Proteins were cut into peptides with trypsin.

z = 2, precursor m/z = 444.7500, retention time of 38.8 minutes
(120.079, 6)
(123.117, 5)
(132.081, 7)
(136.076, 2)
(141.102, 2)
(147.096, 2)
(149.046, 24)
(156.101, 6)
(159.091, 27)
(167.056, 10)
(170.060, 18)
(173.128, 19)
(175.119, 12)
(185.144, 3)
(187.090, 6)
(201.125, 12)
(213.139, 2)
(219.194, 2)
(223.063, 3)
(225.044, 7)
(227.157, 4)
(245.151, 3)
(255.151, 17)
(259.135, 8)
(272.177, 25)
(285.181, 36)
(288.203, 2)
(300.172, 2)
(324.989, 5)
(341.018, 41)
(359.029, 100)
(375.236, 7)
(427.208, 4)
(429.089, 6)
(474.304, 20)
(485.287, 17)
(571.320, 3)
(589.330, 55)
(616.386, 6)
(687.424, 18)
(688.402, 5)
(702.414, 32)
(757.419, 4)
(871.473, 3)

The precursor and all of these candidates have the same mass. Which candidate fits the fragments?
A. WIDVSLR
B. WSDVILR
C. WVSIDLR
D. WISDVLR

The answer is A, WIDVSLR.

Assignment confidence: confident, 99%
Assigned peaks:
  589.330 y5
  702.414 y6
  159.091 immonium W
  272.177 a2
  474.304 y4
  175.119 y1
  375.236 y3
  571.320 y5-H2O
  300.172 b2
  288.203 y2